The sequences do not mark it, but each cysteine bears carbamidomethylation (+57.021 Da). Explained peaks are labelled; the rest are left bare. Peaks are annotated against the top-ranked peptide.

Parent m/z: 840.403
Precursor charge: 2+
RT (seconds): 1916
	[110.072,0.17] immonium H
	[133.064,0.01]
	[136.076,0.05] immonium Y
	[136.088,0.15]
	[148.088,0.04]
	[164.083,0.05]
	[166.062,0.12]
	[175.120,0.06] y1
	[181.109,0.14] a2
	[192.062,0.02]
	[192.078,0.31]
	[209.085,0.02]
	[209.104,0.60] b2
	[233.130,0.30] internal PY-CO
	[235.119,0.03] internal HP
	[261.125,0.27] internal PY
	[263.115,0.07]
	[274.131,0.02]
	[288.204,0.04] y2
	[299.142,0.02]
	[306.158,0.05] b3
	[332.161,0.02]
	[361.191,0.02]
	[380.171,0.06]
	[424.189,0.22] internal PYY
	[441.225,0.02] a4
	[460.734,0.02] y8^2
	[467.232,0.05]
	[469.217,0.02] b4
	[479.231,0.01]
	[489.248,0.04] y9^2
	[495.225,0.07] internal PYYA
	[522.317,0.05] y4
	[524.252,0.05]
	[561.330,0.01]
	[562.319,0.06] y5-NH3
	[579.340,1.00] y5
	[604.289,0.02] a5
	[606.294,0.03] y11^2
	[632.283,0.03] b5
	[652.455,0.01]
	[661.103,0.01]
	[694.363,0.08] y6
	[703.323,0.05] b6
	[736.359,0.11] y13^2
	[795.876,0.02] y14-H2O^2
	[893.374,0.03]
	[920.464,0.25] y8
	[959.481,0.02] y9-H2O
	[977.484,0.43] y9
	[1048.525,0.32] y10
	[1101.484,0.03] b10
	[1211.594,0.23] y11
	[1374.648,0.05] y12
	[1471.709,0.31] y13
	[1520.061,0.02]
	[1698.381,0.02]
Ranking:
* AHPYYAGPEDGPHLR (prob. 99%)
Modified residues: none; Formula: C76H106N22O22; Theoretical neutral mass: 1678.7852 Da; Protein's organism: Homo sapiens; Measured neutral mass: 1678.791 Da

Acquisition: The biological source of the sample is Homo sapiens. The digestion used trypsin. MS/MS fragmentation: HCD.